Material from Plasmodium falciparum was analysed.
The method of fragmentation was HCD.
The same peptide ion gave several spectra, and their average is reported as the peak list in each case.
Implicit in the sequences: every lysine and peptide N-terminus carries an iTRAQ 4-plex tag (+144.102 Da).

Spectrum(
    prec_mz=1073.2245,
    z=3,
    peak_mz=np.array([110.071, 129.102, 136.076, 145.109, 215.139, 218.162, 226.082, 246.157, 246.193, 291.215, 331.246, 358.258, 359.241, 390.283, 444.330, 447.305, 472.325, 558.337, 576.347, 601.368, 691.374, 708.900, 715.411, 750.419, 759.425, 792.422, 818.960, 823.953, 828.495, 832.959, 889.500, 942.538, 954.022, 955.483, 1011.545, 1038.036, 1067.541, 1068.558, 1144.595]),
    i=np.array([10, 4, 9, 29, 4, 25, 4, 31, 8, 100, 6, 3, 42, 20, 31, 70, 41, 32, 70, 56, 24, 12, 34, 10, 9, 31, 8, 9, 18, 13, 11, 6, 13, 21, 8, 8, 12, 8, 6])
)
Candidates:
  TLIENLNSDKTFLENNQYTDEGVK (prob. 0.99)
Modifications: only the fixed ones
Molecular formula: C132[13C]9H225N34[15N]3O48
Cleavages seen: 20 of 23
Protein: Phosphoethanolamine N-methyltransferase (PMT, Q8IDQ9)
Location: 2-25
Order not fixed by the main ion series: S8-D9, N15-Q17
Peak assignments:
136.076,immonium Y
145.109,cleaved tag
218.162,a1
246.157,b1
291.215,y1
331.246,a2
359.241,b2
390.283,y2
444.330,a3
447.305,y3
472.325,b3
558.337,y4-H2O
576.347,y4
601.368,b4
691.374,y5
708.900,b10++
715.411,b5
750.419,b11-H2O++
759.425,b11++
792.422,y6
823.953,b12-H2O++
828.495,b6
832.959,b12++
889.500,b13++
942.538,b7
954.022,b14++
955.483,y7
1067.541,precursor-NH3+++
1144.595,b9